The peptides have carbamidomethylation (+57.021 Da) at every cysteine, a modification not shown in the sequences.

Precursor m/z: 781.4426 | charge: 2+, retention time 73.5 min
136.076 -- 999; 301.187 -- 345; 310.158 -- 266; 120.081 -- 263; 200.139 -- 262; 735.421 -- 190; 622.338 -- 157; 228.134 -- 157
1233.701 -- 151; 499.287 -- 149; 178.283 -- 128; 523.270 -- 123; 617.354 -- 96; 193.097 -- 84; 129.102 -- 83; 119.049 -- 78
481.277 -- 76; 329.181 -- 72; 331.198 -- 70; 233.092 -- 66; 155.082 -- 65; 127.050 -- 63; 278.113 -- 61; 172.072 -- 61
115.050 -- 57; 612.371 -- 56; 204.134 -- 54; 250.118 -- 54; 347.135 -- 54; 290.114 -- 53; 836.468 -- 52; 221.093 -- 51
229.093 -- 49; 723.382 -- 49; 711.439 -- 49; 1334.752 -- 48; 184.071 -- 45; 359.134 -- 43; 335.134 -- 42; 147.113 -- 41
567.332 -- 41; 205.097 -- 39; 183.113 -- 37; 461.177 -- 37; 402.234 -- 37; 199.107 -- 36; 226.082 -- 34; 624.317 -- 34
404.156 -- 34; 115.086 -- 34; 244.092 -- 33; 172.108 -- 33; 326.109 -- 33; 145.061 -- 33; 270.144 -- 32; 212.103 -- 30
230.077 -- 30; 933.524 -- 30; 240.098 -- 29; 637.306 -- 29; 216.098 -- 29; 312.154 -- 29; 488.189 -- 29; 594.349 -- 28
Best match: NITPAK[Biotin]VIPTPGK (confidence 90%)
Mods: biotinylation on K6; Share of listed intensity explained: 40%; Backbone bonds with an ion: 9 of 12; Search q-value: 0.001; Protein: Nucleolin (Ncl, P09405); Location: 97-109; Neutral mass: 1560.871 Da
Fragment matches: y1 +K (147.113), y2 +G (204.134), y3 +P (301.187), y4 +T (402.234), y5 +P (499.287), y6 +I (612.371), y7 +V (711.439), y10 +PAK[Biotin] (1233.701), y10++ (617.354), y11 +T (1334.752), b2 +NI (228.134), b3 +T (329.181), y1-H2O (129.102), y5-H2O (481.277), b3-NH3 (312.154), a2 (200.139), TPA internal (270.144), PAK[Biotin] internal (523.270), K[Biotin]VI internal (567.332), PAK[Biotin]V internal (622.338), TPAK[Biotin] internal (624.317), PAK[Biotin]VI internal (735.421)

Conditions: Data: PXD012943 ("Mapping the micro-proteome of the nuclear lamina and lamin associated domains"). The biological source of the sample is Mus musculus. Proteins were digested with trypsin. Instrument = LTQ Orbitrap; fragmentation = HCD.